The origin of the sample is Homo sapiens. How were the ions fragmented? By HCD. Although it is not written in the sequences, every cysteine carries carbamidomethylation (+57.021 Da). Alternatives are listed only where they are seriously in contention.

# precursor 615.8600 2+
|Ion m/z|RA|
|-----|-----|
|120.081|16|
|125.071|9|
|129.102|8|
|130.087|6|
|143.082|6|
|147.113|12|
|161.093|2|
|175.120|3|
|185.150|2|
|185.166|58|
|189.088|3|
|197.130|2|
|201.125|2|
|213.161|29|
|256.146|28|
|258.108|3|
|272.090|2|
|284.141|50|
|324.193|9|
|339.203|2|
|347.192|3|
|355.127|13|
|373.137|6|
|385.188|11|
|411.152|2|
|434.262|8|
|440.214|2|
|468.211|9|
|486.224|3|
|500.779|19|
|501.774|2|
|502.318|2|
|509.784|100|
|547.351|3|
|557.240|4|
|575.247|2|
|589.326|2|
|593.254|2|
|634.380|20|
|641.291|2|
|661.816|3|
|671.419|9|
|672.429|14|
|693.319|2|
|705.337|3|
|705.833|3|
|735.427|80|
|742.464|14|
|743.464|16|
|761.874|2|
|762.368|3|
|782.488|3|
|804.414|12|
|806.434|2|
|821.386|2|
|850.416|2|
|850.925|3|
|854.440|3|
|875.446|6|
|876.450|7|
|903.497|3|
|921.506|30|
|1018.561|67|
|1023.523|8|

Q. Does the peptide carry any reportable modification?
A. No, nothing to report.

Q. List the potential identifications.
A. {"VLPWTSISSLK": "high"}

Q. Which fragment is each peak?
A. 147.113: y1+; 434.262: y4+; 547.351: y5+; 634.380: y6+; 735.427: y7+; 921.506: y8+; 1018.561: y9+; 509.784: y9++; 213.161: b2+; 129.102: y1-H2O+; 130.087: y1-NH3+; 903.497: y8-H2O+; 500.779: y9-H2O++; 185.166: a2+; 161.093: TS-CO internal; 189.088: TS internal; 201.125: SI internal; 256.146: PW-CO internal; 284.141: PW internal; 385.188: PWT internal

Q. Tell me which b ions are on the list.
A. b2.

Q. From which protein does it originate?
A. Aprataxin (APTX, Q7Z2E3), residues 218 to 228.

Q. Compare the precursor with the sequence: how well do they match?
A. The calculated value is m/z 615.8583, and the resulting error is +2.8 ppm.